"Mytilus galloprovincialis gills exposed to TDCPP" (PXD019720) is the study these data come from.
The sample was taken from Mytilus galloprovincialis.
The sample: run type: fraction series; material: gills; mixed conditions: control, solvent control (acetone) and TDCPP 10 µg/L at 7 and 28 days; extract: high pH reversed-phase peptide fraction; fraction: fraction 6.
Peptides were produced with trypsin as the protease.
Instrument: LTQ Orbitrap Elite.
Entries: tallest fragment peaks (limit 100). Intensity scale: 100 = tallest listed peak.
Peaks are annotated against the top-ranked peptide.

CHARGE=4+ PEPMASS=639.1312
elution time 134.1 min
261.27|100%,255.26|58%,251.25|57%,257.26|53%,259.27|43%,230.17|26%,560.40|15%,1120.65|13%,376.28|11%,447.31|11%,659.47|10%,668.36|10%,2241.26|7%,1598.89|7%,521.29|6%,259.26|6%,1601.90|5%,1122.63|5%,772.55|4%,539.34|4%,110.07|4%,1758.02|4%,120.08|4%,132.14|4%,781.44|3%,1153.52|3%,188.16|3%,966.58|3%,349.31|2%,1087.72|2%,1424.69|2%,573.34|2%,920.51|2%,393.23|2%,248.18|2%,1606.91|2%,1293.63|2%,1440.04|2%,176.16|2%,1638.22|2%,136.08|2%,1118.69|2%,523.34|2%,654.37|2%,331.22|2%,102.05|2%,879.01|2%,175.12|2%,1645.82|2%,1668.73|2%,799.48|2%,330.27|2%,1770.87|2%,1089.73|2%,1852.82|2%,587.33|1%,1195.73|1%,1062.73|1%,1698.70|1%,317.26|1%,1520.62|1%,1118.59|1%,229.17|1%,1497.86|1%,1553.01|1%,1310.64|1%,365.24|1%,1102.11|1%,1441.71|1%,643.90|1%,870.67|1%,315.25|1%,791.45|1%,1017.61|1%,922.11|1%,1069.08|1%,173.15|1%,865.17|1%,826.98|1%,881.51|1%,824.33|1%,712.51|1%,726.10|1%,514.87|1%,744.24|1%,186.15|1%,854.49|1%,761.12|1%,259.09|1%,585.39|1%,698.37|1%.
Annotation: 376.28 = y1, 447.31 = y2, 560.40 = y3, 659.47 = y4, 772.55 = y5, 393.23 = b1, 521.29 = b2, 668.36 = b3, 781.44 = b4, 1424.69 = b9, 920.51 = b5-17, 1293.63 = b8-17, 365.24 = a1, 102.05 = imm(E), 120.08 = imm(F), 136.08 = imm(Y), 230.17 = cleaved tag
Call: (tmt)-YQFLREEDNK(tmt)LVLAK(tmt)
Reliability: secure
Formula: C109[13C]12H196N25[15N]3O31
Calculated mass: 2552.4935 Da
Precursor error: +0.9 ppm
Explained intensity: 20%
Source protein: Profilin (MGAL_10B041021, A0A8B6FT25)
Protein's organism: Mytilus galloprovincialis